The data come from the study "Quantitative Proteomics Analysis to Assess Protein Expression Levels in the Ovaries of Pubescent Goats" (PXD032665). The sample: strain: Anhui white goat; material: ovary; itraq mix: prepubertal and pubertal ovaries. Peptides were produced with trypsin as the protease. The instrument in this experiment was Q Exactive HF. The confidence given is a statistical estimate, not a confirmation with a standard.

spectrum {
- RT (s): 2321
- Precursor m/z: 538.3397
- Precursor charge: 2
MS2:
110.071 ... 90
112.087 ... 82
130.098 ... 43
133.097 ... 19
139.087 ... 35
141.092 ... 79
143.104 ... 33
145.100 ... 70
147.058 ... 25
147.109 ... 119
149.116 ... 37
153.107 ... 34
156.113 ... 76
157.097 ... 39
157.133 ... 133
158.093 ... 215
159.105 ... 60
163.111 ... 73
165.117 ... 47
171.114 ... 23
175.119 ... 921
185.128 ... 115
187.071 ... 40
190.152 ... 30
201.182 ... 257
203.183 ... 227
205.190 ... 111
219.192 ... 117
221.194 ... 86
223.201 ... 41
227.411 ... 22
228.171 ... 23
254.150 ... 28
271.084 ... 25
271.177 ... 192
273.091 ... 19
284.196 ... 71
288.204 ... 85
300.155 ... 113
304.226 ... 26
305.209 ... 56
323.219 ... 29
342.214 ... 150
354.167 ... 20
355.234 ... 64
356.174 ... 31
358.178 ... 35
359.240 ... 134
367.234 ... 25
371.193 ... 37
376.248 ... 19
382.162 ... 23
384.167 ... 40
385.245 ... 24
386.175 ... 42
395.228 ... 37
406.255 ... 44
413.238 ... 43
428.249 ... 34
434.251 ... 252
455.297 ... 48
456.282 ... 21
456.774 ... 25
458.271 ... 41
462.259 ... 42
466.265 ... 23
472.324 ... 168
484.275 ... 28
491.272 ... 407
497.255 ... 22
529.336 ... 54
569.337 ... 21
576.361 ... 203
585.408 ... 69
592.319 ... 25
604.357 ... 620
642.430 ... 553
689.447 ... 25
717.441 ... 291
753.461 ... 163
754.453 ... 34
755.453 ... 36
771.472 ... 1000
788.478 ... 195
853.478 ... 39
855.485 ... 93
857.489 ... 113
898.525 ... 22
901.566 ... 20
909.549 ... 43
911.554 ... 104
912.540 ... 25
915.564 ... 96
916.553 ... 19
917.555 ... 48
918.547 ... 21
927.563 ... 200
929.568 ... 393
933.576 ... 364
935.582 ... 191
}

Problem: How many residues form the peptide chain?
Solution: Length: 7 residues.

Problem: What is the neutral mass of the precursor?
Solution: Multiplying (m/z − 1.00728) by 2 gives a neutral mass of 1074.665 Da.

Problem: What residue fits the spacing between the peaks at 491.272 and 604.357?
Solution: Gap 113.085: leucine or isoleucine (L/I), residue mass 113.084.

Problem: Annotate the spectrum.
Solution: 112.087 = imm. R-NH3, 157.133 = internal IA-CO, 158.093 = y1-NH3, 171.114 = internal GI, 175.119 = y1, 185.128 = internal IA, 271.177 = y2-NH3, 284.196 = internal GII, 288.204 = y2, 342.214 = y3-NH3, 355.234 = internal GIIA, 359.240 = y3, 406.255 = a1, 434.251 = b1, 455.297 = y4-NH3, 472.324 = y4, 491.272 = b2, 529.336 = p-H2O^2, 576.361 = a3, 585.408 = y5, 604.357 = b3, 642.430 = y6, 689.447 = a4, 717.441 = b4, 788.478 = b5, 901.566 = b6

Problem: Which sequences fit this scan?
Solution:
- [iTRAQ8plex]-EGIIALR [highly likely, 95%]

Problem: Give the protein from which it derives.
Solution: Chaperonin containing TCP1 subunit 6A (CCT6A, A0A452ETE8), residues 308 to 314; it is shared, with other genes numbering 4.

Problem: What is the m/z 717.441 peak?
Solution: The peak at m/z 717.441 comes from b4, that is, the first 4 residues (EGII), charge 1+.

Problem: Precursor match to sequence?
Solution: The expected m/z is 538.3425, making the error -5.2 ppm.